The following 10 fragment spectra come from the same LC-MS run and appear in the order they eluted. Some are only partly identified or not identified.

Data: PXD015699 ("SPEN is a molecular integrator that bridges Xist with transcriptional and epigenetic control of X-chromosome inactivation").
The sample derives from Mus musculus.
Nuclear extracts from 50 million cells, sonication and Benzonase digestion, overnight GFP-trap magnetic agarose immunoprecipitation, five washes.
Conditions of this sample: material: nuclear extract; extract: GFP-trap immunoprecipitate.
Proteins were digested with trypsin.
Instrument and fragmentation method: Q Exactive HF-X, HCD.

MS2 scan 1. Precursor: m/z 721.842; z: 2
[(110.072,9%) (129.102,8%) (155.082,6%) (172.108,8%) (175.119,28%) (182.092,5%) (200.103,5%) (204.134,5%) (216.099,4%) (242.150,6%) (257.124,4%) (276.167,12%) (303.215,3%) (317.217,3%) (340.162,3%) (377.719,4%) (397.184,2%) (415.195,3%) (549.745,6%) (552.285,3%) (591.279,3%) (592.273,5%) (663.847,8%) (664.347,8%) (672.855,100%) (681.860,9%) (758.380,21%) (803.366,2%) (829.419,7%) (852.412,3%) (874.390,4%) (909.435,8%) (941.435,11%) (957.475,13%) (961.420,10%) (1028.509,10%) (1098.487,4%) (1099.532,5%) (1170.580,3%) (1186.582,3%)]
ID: LQSFDS(+79.97)PERKR
Estimated probability: 0.65
Matched peaks:
[(110.072,9%) [?] (129.102,8%) [?] (155.082,6%) [?] (172.108,8%) [?] (175.119,28%) [y1] (182.092,5%) [?] (200.103,5%) [?] (204.134,5%) [?] (216.099,4%) [internal QS] (242.150,6%) [b2] (257.124,4%) [?] (276.167,12%) [?] (303.215,3%) [y2] (317.217,3%) [?] (340.162,3%) [?] (377.719,4%) [y6-H3PO4 2+] (397.184,2%) [?] (415.195,3%) [?] (549.745,6%) [?] (552.285,3%) [y9-H3PO4 2+] (591.279,3%) [b5] (592.273,5%) [y9-H2O 2+] (663.847,8%) [?] (664.347,8%) [?] (672.855,100%) [prec-H3PO4 2+] (681.860,9%) [?] (758.380,21%) [?] (803.366,2%) [?] (829.419,7%) [?] (852.412,3%) [y6] (874.390,4%) [?] (909.435,8%) [?] (941.435,11%) [?] (957.475,13%) [?] (961.420,10%) [?] (1028.509,10%) [?] (1098.487,4%) [?] (1099.532,5%) [?] (1170.580,3%) [?] (1186.582,3%) [?]]

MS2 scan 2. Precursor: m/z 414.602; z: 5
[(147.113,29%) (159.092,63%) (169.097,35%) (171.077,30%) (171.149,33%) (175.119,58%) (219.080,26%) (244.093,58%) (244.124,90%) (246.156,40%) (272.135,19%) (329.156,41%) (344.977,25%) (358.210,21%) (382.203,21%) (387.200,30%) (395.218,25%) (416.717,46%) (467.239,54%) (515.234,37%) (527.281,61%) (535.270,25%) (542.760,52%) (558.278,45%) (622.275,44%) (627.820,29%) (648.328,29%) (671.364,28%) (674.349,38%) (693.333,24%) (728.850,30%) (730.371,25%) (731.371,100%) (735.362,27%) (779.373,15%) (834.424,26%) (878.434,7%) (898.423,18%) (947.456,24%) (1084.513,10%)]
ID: RDGWPAMGIHGDKSQQER at M+1
Estimated probability: 0.99
Explained intensity: 27%
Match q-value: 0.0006
Organism: Mus musculus
Matched peaks:
[(147.113,29%) [?] (159.092,63%) [immonium W] (169.097,35%) [?] (171.077,30%) [?] (171.149,33%) [?] (175.119,58%) [y1] (219.080,26%) [?] (244.093,58%) [?] (244.124,90%) [?] (246.156,40%) [?] (272.135,19%) [b2] (329.156,41%) [b3] (344.977,25%) [?] (358.210,21%) [?] (382.203,21%) [?] (387.200,30%) [?] (395.218,25%) [?] (416.717,46%) [?] (467.239,54%) [?] (515.234,37%) [b4] (527.281,61%) [?] (535.270,25%) [?] (542.760,52%) [y9 2+] (558.278,45%) [?] (622.275,44%) [?] (627.820,29%) [y11 2+] (648.328,29%) [?] (671.364,28%) [?] (674.349,38%) [?] (693.333,24%) [y12 2+] (728.850,30%) [y13 2+] (730.371,25%) [?] (731.371,100%) [?] (735.362,27%) [?] (779.373,15%) [?] (834.424,26%) [?] (878.434,7%) [?] (898.423,18%) [?] (947.456,24%) [y8] (1084.513,10%) [y9]]

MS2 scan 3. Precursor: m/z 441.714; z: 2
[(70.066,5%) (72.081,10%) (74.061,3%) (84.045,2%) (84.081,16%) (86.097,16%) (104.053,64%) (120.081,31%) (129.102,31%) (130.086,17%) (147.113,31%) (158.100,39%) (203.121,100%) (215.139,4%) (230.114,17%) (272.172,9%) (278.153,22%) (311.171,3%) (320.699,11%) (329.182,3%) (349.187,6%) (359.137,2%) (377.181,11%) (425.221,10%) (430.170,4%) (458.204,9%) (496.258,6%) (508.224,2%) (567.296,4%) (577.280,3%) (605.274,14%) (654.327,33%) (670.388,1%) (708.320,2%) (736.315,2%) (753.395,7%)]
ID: M(+15.99)VS(-18.01)AAFMK
Estimated probability: 0.25
Matched peaks:
[(70.066,5%) [?] (72.081,10%) [immonium V] (74.061,3%) [?] (84.045,2%) [?] (84.081,16%) [immonium K-NH3] (86.097,16%) [?] (104.053,64%) [immonium M] (120.081,31%) [immonium F] (129.102,31%) [y1-H2O] (130.086,17%) [y1-NH3] (147.113,31%) [y1] (158.100,39%) [?] (203.121,100%) [?] (215.139,4%) [?] (230.114,17%) [?] (272.172,9%) [?] (278.153,22%) [y2] (311.171,3%) [internal VS(-18.01)AA] (320.699,11%) [?] (329.182,3%) [?] (349.187,6%) [?] (359.137,2%) [?] (377.181,11%) [?] (425.221,10%) [y3] (430.170,4%) [?] (458.204,9%) [b5] (496.258,6%) [y4] (508.224,2%) [?] (567.296,4%) [y5] (577.280,3%) [a6] (605.274,14%) [b6] (654.327,33%) [?] (670.388,1%) [?] (708.320,2%) [a7] (736.315,2%) [b7] (753.395,7%) [?]]

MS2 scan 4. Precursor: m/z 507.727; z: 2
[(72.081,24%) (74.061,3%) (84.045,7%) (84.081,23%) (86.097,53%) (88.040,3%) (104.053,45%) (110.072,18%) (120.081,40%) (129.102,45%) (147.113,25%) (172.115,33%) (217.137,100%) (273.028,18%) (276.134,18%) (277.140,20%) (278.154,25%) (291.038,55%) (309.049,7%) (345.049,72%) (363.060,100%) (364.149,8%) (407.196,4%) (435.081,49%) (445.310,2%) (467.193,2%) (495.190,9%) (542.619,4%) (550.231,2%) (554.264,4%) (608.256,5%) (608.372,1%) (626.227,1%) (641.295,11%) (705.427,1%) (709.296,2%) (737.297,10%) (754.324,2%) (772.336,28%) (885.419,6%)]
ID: no reliable match

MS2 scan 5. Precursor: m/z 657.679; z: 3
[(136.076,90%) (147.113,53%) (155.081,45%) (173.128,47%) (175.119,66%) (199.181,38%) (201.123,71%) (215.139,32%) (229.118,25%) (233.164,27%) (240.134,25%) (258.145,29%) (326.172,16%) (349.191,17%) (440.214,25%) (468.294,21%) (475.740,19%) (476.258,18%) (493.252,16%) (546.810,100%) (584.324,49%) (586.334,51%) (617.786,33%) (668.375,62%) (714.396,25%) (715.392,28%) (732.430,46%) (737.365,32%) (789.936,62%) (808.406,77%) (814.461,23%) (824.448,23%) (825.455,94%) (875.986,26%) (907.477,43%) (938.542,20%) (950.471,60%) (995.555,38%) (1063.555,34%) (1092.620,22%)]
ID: GLGHQVATDALVAMEKAMK at M+1
Estimated probability: 0.90
Explained intensity: 22%
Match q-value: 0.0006
Organism: Mus musculus
Matched peaks:
[(136.076,90%) [?] (147.113,53%) [y1] (155.081,45%) [?] (173.128,47%) [?] (175.119,66%) [?] (199.181,38%) [?] (201.123,71%) [?] (215.139,32%) [?] (229.118,25%) [?] (233.164,27%) [?] (240.134,25%) [?] (258.145,29%) [?] (326.172,16%) [?] (349.191,17%) [y3] (440.214,25%) [?] (468.294,21%) [?] (475.740,19%) [b10 2+] (476.258,18%) [?] (493.252,16%) [b5] (546.810,100%) [?] (584.324,49%) [?] (586.334,51%) [?] (617.786,33%) [?] (668.375,62%) [?] (714.396,25%) [?] (715.392,28%) [?] (732.430,46%) [?] (737.365,32%) [y6] (789.936,62%) [?] (808.406,77%) [y7] (814.461,23%) [?] (824.448,23%) [?] (825.455,94%) [?] (875.986,26%) [?] (907.477,43%) [y8] (938.542,20%) [?] (950.471,60%) [b10] (995.555,38%) [?] (1063.555,34%) [b11] (1092.620,22%) [?]]

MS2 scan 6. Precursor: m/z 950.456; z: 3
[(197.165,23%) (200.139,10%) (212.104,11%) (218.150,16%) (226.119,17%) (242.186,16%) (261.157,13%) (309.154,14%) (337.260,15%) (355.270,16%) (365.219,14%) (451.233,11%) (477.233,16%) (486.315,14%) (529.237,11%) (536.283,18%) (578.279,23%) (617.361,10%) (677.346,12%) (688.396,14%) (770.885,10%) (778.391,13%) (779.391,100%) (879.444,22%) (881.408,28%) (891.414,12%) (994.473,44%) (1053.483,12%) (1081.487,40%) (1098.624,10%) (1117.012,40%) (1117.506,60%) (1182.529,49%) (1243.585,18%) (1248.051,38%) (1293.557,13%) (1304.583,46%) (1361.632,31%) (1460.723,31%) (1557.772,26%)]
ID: KLLMM(+15.99)AGIDDCYTS(-18.01)ARGCTATLGNFAK
Estimated probability: 0.05
Other possibilities: KLLMM(+15.99)AGID(-18.01)DCYTSARGCTATLGNFAK, 0.05; KLLMM(+15.99)AGIDD(-18.01)CYTSARGCTATLGNFAK, 0.05; KLLMM(+15.99)AGIDDCYT(-18.01)SARGCTATLGNFAK, 0.05
Too few site-determining ions to place the modification firmly.
Matched peaks, taking the likeliest candidate:
[(197.165,23%) [?] (200.139,10%) [y2-H2O] (212.104,11%) [?] (218.150,16%) [y2] (226.119,17%) [?] (242.186,16%) [b2] (261.157,13%) [?] (309.154,14%) [?] (337.260,15%) [b3-H2O] (355.270,16%) [b3] (365.219,14%) [y3] (451.233,11%) [?] (477.233,16%) [?] (486.315,14%) [b4] (529.237,11%) [?] (536.283,18%) [y5] (578.279,23%) [?] (617.361,10%) [?] (677.346,12%) [?] (688.396,14%) [?] (770.885,10%) [?] (778.391,13%) [?] (779.391,100%) [?] (879.444,22%) [?] (881.408,28%) [?] (891.414,12%) [?] (994.473,44%) [?] (1053.483,12%) [?] (1081.487,40%) [?] (1098.624,10%) [?] (1117.012,40%) [?] (1117.506,60%) [?] (1182.529,49%) [y23 2+] (1243.585,18%) [?] (1248.051,38%) [y24 2+] (1293.557,13%) [?] (1304.583,46%) [y25 2+] (1361.632,31%) [?] (1460.723,31%) [?] (1557.772,26%) [?]]

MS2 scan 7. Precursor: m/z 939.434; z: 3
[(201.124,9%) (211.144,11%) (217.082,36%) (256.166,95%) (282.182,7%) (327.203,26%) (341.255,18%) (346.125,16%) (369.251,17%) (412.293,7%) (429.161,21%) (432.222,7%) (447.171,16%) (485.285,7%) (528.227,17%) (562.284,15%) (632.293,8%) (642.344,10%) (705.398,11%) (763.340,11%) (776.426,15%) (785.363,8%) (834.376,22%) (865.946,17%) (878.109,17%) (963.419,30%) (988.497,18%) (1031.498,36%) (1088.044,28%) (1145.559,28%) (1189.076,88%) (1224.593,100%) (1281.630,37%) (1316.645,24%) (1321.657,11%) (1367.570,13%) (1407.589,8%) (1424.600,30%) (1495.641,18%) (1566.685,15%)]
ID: SEETVSGLKGYVAAGTCLM(+15.99)QGE(-18.01)EVTCR
Estimated probability: 0.10
Other possibilities: SEETVSGLKGYVAAGTCLM(+15.99)QGEE(-18.01)VTCR, 0.10; SEETVSGLKGYVAAGT(-18.01)CLM(+15.99)QGEEVTCR, 0.10; SEETVSGLKGYVAAGTCLM(+15.99)QGEEVT(-18.01)CR, 0.10
Too few site-determining ions to place the modification firmly.
Matched peaks, taking the likeliest candidate:
[(201.124,9%) [?] (211.144,11%) [?] (217.082,36%) [b2] (256.166,95%) [?] (282.182,7%) [?] (327.203,26%) [?] (341.255,18%) [?] (346.125,16%) [b3] (369.251,17%) [?] (412.293,7%) [?] (429.161,21%) [b4-H2O] (432.222,7%) [?] (447.171,16%) [b4] (485.285,7%) [?] (528.227,17%) [b5-H2O] (562.284,15%) [?] (632.293,8%) [?] (642.344,10%) [?] (705.398,11%) [?] (763.340,11%) [?] (776.426,15%) [?] (785.363,8%) [b8-H2O] (834.376,22%) [?] (865.946,17%) [?] (878.109,17%) [?] (963.419,30%) [?] (988.497,18%) [b10] (1031.498,36%) [?] (1088.044,28%) [?] (1145.559,28%) [?] (1189.076,88%) [?] (1224.593,100%) [?] (1281.630,37%) [?] (1316.645,24%) [?] (1321.657,11%) [b13] (1367.570,13%) [y12] (1407.589,8%) [y13-NH3] (1424.600,30%) [y13] (1495.641,18%) [y14] (1566.685,15%) [y15]]

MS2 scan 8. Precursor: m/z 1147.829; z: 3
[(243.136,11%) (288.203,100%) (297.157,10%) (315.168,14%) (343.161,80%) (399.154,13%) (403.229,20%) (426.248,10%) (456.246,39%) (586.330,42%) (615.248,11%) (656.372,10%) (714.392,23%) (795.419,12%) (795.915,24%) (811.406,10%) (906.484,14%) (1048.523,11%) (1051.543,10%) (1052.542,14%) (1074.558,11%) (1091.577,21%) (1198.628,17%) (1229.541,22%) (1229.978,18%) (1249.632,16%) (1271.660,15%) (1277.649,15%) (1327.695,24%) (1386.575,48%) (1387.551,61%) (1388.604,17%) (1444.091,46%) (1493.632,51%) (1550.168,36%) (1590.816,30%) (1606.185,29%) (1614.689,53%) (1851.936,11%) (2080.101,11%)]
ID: NVELVDGE(-18.01)EGRMCVNM(+15.99)EWGAFGDNGCLDDLR
Estimated probability: 0.10
Other possibilities: NVELVDGEEGRM(+15.99)CVNME(-18.01)WGAFGDNGCLDDLR, 0.05; NVELVDGE(-18.01)EGRM(+15.99)CVNMEWGAFGDNGCLDDLR, 0.05; NVELVDGEE(-18.01)GRM(+15.99)CVNMEWGAFGDNGCLDDLR, 0.05
Too few site-determining ions to place the modification firmly.
Matched peaks, taking the likeliest candidate:
[(243.136,11%) [internal EL] (288.203,100%) [y2] (297.157,10%) [?] (315.168,14%) [a3] (343.161,80%) [b3] (399.154,13%) [?] (403.229,20%) [y3] (426.248,10%) [?] (456.246,39%) [b4] (586.330,42%) [?] (615.248,11%) [?] (656.372,10%) [?] (714.392,23%) [?] (795.419,12%) [?] (795.915,24%) [?] (811.406,10%) [?] (906.484,14%) [?] (1048.523,11%) [?] (1051.543,10%) [?] (1052.542,14%) [?] (1074.558,11%) [?] (1091.577,21%) [?] (1198.628,17%) [?] (1229.541,22%) [?] (1229.978,18%) [?] (1249.632,16%) [?] (1271.660,15%) [?] (1277.649,15%) [?] (1327.695,24%) [?] (1386.575,48%) [y25 2+] (1387.551,61%) [?] (1388.604,17%) [?] (1444.091,46%) [y26 2+] (1493.632,51%) [y27 2+] (1550.168,36%) [y28 2+] (1590.816,30%) [?] (1606.185,29%) [y29-NH3 2+] (1614.689,53%) [y29 2+] (1851.936,11%) [?] (2080.101,11%) [?]]

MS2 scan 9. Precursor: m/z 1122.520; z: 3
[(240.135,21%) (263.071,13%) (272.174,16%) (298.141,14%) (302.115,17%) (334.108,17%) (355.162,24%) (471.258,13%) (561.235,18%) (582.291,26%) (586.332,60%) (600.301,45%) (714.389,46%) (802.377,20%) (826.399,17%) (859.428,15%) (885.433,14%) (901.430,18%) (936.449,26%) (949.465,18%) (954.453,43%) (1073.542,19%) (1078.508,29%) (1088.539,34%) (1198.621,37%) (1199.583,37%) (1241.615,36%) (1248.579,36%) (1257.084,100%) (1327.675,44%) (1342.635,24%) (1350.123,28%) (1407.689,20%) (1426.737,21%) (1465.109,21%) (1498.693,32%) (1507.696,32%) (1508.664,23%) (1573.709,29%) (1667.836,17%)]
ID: EKNVEPEQPSTSKNVTEEELEDWLDSMIS at M+2
Estimated probability: 0.90
Explained intensity: 48%
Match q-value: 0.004
Organism: Mus musculus
Matched peaks:
[(240.135,21%) [b2-H2O] (263.071,13%) [?] (272.174,16%) [?] (298.141,14%) [?] (302.115,17%) [internal DW] (334.108,17%) [internal DSM] (355.162,24%) [b3-NH3] (471.258,13%) [b4] (561.235,18%) [?] (582.291,26%) [b5-H2O] (586.332,60%) [?] (600.301,45%) [b5] (714.389,46%) [?] (802.377,20%) [?] (826.399,17%) [b7] (859.428,15%) [?] (885.433,14%) [?] (901.430,18%) [?] (936.449,26%) [b8-H2O] (949.465,18%) [b17 2+] (954.453,43%) [b8] (1073.542,19%) [?] (1078.508,29%) [b19 2+] (1088.539,34%) [?] (1198.621,37%) [?] (1199.583,37%) [?] (1241.615,36%) [?] (1248.579,36%) [b22-NH3 2+] (1257.084,100%) [b22 2+] (1327.675,44%) [?] (1342.635,24%) [?] (1350.123,28%) [b23 2+] (1407.689,20%) [?] (1426.737,21%) [?] (1465.109,21%) [?] (1498.693,32%) [b26-H2O 2+] (1507.696,32%) [b26 2+] (1508.664,23%) [?] (1573.709,29%) [?] (1667.836,17%) [b15]]

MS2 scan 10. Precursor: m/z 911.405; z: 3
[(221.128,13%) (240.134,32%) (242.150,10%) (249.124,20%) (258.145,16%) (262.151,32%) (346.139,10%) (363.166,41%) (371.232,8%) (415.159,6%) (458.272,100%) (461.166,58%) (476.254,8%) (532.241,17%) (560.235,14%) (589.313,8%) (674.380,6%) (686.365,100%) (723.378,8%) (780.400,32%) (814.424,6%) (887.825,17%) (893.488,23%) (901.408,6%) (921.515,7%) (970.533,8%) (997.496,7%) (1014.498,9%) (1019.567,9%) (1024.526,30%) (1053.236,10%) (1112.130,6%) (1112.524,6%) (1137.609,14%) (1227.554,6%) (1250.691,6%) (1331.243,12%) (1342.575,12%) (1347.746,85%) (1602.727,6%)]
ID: ASVLQMDSSIFLDDDS(+79.97)NQPMPVSR
Estimated probability: 0.95
Explained intensity: 45%
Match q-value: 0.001
Matched peaks:
[(221.128,13%) [y4-NH3 2+] (240.134,32%) [b3-H2O] (242.150,10%) [internal LQ] (249.124,20%) [?] (258.145,16%) [b3] (262.151,32%) [y2] (346.139,10%) [?] (363.166,41%) [?] (371.232,8%) [b4] (415.159,6%) [?] (458.272,100%) [y4] (461.166,58%) [?] (476.254,8%) [?] (532.241,17%) [?] (560.235,14%) [?] (589.313,8%) [y5] (674.380,6%) [?] (686.365,100%) [y6] (723.378,8%) [?] (780.400,32%) [?] (814.424,6%) [y7] (887.825,17%) [?] (893.488,23%) [?] (901.408,6%) [b9-H2O] (921.515,7%) [?] (970.533,8%) [?] (997.496,7%) [y9-H3PO4] (1014.498,9%) [b10-H2O] (1019.567,9%) [?] (1024.526,30%) [?] (1053.236,10%) [?] (1112.130,6%) [?] (1112.524,6%) [y10-H3PO4] (1137.609,14%) [?] (1227.554,6%) [?] (1250.691,6%) [?] (1331.243,12%) [?] (1342.575,12%) [y12-H3PO4] (1347.746,85%) [?] (1602.727,6%) [y14-H3PO4]]